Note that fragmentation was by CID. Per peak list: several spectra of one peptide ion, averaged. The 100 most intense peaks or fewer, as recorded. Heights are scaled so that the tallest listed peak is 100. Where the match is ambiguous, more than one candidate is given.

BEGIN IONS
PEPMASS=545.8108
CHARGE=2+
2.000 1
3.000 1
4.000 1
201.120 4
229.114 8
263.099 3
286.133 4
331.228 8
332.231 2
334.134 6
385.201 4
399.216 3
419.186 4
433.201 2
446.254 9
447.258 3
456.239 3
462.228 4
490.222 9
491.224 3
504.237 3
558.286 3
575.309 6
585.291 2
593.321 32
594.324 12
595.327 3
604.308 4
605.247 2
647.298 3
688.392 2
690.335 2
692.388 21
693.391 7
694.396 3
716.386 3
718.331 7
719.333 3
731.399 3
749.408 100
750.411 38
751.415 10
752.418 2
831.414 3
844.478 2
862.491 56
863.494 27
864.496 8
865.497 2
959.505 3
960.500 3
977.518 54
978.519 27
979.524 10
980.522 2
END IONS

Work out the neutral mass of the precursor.
A neutral mass of 1089.607 Da follows from (m/z − 1.00728) × 2.

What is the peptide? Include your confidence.
IDIGVFDALK
Match confidence: 99%

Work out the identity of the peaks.
201.12	a2
229.11	b2
263.10	internal FD
286.13	internal DIG
331.23	y3
332.23	y3 M+1
334.13	internal FDA
385.20	internal DIGV
399.22	b4
419.19	internal GVFD
433.20	internal VFDA
446.25	y4
447.26	y4 M+1
575.31	y5-H2O
593.32	y5
594.32	y5 M+1
595.33	y5 M+2
692.39	y6
693.39	y6 M+1
694.40	y6 M+2
731.40	y7-H2O
749.41	y7
750.41	y7 M+1
751.42	y7 M+2
752.42	y7 M+3
831.41	b8
844.48	y8-H2O
862.49	y8
863.49	y8 M+1
864.50	y8 M+2
865.50	y8 M+3
959.51	y9-H2O
960.50	y9-H2O M+1
977.52	y9
978.52	y9 M+1
979.52	y9 M+2
980.52	y9 M+3

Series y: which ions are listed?
y3, y4, y5, y6, y7, y8 and y9.

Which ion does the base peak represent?
m/z 749.408 is identified as y7, representing the last 7 residues (GVFDALK), charge 1+.

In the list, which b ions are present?
b2, b4 and b8.